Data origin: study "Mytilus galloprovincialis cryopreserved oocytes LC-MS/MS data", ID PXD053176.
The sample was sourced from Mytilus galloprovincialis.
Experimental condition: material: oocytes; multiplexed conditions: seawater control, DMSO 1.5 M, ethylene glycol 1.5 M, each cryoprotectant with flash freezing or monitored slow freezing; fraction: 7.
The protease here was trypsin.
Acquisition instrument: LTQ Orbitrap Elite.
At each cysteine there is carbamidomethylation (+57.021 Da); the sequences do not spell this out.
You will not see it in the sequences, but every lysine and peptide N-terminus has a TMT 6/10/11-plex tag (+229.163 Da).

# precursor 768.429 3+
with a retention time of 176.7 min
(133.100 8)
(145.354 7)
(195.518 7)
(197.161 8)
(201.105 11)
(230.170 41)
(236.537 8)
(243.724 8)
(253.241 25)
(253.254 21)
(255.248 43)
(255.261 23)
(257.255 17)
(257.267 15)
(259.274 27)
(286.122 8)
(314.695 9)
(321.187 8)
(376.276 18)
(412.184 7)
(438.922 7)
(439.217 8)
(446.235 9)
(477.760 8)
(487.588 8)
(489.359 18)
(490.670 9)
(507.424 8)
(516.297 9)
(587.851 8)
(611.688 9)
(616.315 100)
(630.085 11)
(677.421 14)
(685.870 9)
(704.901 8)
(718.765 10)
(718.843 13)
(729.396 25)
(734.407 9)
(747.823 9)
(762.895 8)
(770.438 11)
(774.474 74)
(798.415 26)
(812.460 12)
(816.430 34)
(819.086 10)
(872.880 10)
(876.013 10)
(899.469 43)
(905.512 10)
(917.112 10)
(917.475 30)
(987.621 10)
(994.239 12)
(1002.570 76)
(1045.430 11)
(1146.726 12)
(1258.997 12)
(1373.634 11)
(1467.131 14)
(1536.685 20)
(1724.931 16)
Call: AEADISTLISAPMPGMLK, very strong, 99%
Mods: only the fixed ones | Calculated monoisotopic mass: 2302.2682 Da
Peak identities: 616.315 (b4), 1002.570 (y7), 774.474 (y5), 899.469 (b7-H2O), 230.170 (intact tag), 816.430 (b6), 917.475 (b7), 798.415 (b6-H2O), 729.396 (b5), 489.359 (y2), 376.276 (y1), 677.421 (y4), 905.512 (y6), 286.122 (int(MPG))